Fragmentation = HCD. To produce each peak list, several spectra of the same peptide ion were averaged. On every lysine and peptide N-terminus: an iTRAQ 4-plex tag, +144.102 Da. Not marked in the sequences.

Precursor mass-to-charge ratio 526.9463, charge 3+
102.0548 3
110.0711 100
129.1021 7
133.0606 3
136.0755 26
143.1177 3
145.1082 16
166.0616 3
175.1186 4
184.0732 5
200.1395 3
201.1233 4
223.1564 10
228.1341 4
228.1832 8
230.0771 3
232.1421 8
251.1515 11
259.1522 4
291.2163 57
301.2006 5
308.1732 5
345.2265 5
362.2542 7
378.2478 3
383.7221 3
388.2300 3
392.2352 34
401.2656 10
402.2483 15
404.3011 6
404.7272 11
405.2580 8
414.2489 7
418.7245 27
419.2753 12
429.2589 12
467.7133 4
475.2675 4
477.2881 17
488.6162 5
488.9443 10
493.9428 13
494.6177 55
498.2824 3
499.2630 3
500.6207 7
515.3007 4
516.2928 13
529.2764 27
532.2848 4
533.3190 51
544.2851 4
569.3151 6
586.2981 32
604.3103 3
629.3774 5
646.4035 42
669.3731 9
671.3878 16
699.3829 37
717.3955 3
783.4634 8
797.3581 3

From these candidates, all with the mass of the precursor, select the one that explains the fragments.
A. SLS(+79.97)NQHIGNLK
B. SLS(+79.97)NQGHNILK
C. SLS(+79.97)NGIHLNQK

C.

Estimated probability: 0.99
Peaks accounted for:
ion	m/z
y1	291.2163
y2	419.2753
y3	533.3190
y4	646.4035
y5	783.4634
y5^2+	392.2352
y7^2+	477.2881
b1	232.1421
b2	345.2265
y2-H2O	401.2656
y2-NH3	402.2483
y3-H2O	515.3007
y3-NH3	516.2928
y4-NH3	629.3774
y5-NH3^2+	383.7221
b3-H3PO4	414.2489
LN-CO internal	200.1395
IH-CO internal	223.1564
LN internal	228.1341
IH internal	251.1515
GIH internal	308.1732
Imm-H	110.0711
cleaved tag	145.1082